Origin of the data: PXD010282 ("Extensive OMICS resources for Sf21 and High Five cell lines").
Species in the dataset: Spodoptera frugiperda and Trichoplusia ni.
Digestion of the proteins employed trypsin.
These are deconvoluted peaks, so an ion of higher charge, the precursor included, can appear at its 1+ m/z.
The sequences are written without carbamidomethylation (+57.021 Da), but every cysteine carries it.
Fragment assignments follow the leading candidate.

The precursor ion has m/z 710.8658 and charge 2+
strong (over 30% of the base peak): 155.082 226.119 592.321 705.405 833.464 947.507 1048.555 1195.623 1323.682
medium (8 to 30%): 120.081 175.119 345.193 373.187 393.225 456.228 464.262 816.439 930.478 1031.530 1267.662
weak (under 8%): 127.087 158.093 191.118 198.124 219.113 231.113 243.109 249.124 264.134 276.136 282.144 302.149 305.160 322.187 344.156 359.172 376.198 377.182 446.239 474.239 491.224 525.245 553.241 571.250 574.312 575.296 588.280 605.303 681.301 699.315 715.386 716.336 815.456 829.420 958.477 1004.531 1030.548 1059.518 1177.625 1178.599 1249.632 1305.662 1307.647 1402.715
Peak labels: 1048.555 is y9; 947.507 is y8; 226.119 is b3; 1323.682 is y12; 1195.623 is y10; 705.405 is y6; 155.082 is b2; 592.321 is y5; 833.464 is y7; 345.193 is a4; 464.262 is y4; 175.119 is y1; 456.228 is b5-H2O; 373.187 is b4; 120.081 is imm(F); 393.225 is y3; 930.478 is y8-NH3; 816.439 is y7-NH3; 1031.530 is y9-NH3; 575.296 is y5-NH3; 322.187 is y2; 198.124 is a3; 1178.599 is y10-NH3; 716.336 is b7; 1305.662 is y12-H2O; 127.087 is a2; 305.160 is y2-NH3; 344.156 is int(TNQ); 474.239 is b5; 191.118 is int(AF-CO); 588.280 is b6; 699.315 is b7-NH3; 243.109 is int(NQ); 446.239 is a5; 1249.632 is y11-NH3; 571.250 is b6-NH3; 1030.548 is y9-H2O; 829.420 is b8; 491.224 is int(FTNQ); 219.113 is int(AF); 377.182 is int(GAFT); 376.198 is y3-NH3; 249.124 is int(FT); 276.136 is int(GAF); 231.113 is int(FT-H2O); 158.093 is y1-NH3
Proposed peptide: PGAFTNQIQAAFR (90%)
Modifications: none
Elemental formula: C64H97N19O18
Calculated monoisotopic mass: 1419.7259 Da
Precursor error: -6.2 ppm
Explained intensity: 92%
Bonds covered: 12 of 12
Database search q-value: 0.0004
Neutral mass: 1419.717 Da